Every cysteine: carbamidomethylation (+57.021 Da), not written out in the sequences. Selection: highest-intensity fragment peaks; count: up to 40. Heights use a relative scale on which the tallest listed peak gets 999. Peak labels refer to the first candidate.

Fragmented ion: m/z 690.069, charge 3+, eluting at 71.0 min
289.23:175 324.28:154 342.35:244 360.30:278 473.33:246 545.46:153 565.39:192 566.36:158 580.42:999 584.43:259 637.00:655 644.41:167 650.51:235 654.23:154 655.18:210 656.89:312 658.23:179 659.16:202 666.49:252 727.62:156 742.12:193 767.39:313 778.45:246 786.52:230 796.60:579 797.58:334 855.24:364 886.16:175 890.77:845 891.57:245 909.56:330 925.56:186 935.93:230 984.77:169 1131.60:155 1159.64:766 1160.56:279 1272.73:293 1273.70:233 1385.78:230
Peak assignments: y3 289.23; y4 360.30; y5 473.33; y8 796.60; y9 909.56; y13^2 650.51; y19^2 886.16; y20^2 935.93; b7 584.43; b11 925.56; b13 1159.64; b13^2 580.42; b14 1272.73; b14^2 637.00; b15 1385.78; b16^2 742.12; b18^2 855.24; b19^2 890.77; y7-17 666.49; y16^2 or y8-18 778.45; y8+i 797.58; b13+i 1160.56; b14+i 1273.70
Top hit: VVVSGAAGQVGYALLPLIAGGR
Certainty: 0.99
Chemical formula: C94H158N26O26; Calculated monoisotopic mass: 2067.1841 Da; Intensity explained: 71%; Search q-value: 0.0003; Order taken from the database: S4-A7, G8-Q9, V10-G11, Y12-A13, G20-R22

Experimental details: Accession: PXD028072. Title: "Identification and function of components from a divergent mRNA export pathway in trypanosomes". The material is from Trypanosoma cruzi Dm28c. Recorded for this sample: strain: Dm28c; treatment: pull-down bait TcSub2. The proteins had been digested by trypsin. The experiment used LTQ Orbitrap XL ETD as its mass spectrometer. The fragment scans are low resolution (about ±0.5 m/z).